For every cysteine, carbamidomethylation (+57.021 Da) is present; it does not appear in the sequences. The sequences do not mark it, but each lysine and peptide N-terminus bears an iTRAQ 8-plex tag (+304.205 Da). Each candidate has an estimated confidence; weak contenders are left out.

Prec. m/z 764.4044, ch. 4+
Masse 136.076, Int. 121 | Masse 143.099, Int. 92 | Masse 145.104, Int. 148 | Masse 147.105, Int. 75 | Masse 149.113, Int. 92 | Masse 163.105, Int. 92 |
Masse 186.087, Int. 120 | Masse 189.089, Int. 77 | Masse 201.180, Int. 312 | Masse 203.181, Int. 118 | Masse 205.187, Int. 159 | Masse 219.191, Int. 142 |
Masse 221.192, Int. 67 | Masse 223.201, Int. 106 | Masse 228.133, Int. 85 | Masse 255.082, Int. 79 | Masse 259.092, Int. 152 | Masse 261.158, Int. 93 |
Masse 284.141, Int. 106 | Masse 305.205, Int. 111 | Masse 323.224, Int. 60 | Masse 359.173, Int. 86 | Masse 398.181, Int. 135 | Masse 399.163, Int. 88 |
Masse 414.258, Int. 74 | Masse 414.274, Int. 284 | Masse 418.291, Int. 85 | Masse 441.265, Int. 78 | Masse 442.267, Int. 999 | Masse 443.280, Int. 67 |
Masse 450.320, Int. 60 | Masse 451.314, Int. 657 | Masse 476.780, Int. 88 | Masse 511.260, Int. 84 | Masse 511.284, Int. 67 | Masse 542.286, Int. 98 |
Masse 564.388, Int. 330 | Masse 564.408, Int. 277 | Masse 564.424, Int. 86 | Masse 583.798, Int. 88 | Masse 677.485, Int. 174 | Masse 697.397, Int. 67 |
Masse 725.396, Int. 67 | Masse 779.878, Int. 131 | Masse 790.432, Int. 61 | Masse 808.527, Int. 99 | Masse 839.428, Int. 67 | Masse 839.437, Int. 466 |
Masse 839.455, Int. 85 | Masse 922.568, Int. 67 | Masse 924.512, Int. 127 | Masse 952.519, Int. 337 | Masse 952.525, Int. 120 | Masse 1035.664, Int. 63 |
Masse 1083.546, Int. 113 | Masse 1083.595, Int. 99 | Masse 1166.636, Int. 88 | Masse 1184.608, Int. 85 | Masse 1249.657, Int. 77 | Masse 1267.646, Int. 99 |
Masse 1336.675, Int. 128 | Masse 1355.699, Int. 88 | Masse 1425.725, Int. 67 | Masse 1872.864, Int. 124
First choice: HPWNIMTTSADEGQFLNMLLK - low; else HPWNLMTTSADEGQFLNMLLK - low
The I/L forms fit the peaks equally well.
Peak annotations (best match): int GQ at 186.087, int NI at 228.133, b2-H2O++ at 261.158, int NIM at 359.173, int PWN at 398.181, a1 at 414.274, b1 at 442.267, y1 at 451.314, int PWNI at 511.260, b6++ at 542.286, y2 at 564.408, b7-H2O++ at 583.798, y3 at 677.485, a3 at 697.397, b3 at 725.396, b11++ at 779.878, y4 at 808.527, b4 at 839.455, y5 at 922.568, b5 at 952.525, y6 at 1035.664, b6 at 1083.546, b7 at 1184.608, y19-H2O++ at 1249.657, b8-H2O at 1267.646, b9-NH3 at 1355.699, b10-H2O at 1425.725, b14 at 1872.864

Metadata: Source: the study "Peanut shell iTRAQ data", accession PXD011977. Organism(s): Arachis hypogaea. Protein digestion was performed with trypsin. The experiment used TripleTOF 5600 as its mass spectrometer.